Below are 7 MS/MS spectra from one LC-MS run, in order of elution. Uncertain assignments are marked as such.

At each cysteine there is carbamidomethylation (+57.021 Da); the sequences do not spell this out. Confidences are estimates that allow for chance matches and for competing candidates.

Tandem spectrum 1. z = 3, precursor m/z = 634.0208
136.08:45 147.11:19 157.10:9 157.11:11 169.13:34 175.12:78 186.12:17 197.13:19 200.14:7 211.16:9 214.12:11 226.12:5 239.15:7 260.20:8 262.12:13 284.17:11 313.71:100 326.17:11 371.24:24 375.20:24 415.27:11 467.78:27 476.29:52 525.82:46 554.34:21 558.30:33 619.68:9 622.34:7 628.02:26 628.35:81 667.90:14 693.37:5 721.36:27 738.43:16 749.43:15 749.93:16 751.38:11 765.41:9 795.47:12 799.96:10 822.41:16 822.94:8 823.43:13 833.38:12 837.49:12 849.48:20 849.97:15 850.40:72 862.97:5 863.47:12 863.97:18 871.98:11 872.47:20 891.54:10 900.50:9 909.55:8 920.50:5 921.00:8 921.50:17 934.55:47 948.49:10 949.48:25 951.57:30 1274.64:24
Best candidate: not identified
Neutral mass: 1899.041 Da
Seems to contain ions of: RVGGSTYQVPVEVRPVR/3 at m/z 633.69, with y1 = 175.12, y3 = 371.24, b6 = 558.30, b7 = 721.36, b9 = 948.49, y8 = 951.57

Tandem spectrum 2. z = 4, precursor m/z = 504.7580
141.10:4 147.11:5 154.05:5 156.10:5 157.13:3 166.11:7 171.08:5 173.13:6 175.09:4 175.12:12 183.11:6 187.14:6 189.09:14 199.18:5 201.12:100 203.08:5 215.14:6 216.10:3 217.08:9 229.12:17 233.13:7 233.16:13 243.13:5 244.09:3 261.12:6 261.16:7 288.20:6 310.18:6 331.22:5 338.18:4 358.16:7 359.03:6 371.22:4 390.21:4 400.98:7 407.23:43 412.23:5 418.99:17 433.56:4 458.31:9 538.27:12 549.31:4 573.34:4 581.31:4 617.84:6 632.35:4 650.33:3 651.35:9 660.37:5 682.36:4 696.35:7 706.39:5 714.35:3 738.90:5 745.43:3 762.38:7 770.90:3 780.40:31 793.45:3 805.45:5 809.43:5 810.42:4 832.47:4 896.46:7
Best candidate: no reliable match
Neutral mass: 2015.003 Da

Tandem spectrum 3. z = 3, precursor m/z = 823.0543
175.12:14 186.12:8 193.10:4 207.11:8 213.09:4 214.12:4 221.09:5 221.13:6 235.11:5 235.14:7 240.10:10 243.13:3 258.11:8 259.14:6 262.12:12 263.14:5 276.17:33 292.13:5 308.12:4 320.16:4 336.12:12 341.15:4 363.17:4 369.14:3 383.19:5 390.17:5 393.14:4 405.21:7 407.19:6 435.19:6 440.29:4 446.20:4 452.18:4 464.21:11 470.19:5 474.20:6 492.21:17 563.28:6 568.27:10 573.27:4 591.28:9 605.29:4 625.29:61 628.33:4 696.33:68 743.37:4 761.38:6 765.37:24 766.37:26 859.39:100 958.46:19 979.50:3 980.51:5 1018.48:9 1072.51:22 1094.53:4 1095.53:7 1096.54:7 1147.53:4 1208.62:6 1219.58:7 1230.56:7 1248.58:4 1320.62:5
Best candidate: unassigned
Neutral mass: 2466.141 Da

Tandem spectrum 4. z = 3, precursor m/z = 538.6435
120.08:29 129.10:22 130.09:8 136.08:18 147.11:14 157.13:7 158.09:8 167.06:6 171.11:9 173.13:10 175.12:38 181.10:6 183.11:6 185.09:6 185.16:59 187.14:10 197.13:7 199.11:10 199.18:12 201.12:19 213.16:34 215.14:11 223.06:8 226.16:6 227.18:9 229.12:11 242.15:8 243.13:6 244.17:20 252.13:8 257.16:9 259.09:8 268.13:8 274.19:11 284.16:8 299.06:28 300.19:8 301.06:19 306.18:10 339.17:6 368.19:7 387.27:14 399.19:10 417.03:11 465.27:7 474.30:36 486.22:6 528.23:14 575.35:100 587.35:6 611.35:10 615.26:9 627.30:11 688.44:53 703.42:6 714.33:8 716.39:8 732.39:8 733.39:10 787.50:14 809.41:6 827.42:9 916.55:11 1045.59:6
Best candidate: unknown
Neutral mass: 1612.909 Da

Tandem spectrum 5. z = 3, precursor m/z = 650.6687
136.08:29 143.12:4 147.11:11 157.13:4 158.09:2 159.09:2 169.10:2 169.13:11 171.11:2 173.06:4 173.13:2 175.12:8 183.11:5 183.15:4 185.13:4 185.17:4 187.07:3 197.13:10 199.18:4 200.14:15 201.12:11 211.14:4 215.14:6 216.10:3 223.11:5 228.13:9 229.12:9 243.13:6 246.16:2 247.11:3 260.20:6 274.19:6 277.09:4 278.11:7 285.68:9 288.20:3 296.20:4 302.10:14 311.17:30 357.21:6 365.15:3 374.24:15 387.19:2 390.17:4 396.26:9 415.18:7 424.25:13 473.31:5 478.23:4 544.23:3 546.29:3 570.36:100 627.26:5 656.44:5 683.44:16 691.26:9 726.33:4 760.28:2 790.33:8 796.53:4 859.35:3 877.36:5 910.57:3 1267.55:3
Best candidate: none found
Neutral mass: 1948.984 Da

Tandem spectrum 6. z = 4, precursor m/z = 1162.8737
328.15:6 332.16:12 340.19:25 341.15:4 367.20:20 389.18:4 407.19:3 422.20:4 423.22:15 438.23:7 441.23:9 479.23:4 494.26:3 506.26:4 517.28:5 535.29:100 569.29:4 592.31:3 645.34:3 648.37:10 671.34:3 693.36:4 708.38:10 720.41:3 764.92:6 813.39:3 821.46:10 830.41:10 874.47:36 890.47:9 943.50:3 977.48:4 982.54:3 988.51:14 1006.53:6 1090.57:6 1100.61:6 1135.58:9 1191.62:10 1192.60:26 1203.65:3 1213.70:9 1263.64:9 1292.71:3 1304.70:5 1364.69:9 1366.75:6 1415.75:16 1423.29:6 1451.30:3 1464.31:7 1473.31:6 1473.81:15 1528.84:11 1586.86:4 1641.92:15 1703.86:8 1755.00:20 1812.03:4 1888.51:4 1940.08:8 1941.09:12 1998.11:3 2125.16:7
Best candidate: no peptide assigned
Neutral mass: 4647.466 Da

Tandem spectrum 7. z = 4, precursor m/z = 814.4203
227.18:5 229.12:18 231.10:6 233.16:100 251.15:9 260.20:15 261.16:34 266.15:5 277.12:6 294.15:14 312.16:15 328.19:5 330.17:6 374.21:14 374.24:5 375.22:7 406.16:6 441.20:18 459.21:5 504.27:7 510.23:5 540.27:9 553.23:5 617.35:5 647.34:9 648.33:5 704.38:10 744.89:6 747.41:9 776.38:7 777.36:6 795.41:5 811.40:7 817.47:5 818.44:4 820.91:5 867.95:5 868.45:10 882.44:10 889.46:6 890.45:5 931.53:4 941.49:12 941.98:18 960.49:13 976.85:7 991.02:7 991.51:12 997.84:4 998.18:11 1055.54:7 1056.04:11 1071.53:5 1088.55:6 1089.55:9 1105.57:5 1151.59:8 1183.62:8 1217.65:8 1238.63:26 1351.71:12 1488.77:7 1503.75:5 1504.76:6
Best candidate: not identified
Neutral mass: 3253.652 Da
Seems to contain ions of: ETVEVFFEEIKQALESGEQVK/3 at m/z 813.75, with b2 = 231.10, b3 = 330.17, y3 = 374.24, b4 = 459.21, y6 = 647.34, y7 = 776.38, y8 = 889.46

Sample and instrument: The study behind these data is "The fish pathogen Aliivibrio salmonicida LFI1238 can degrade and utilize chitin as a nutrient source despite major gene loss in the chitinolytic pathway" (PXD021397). This one is from Aliivibrio salmonicida LFI1238. The sample: strain: LFI1238; medium: minimal medium with 1% beta-chitin as sole carbon source; time: mid-exponential phase. Proteolysis: trypsin. MS instrument: Q Exactive | fragmentation: HCD.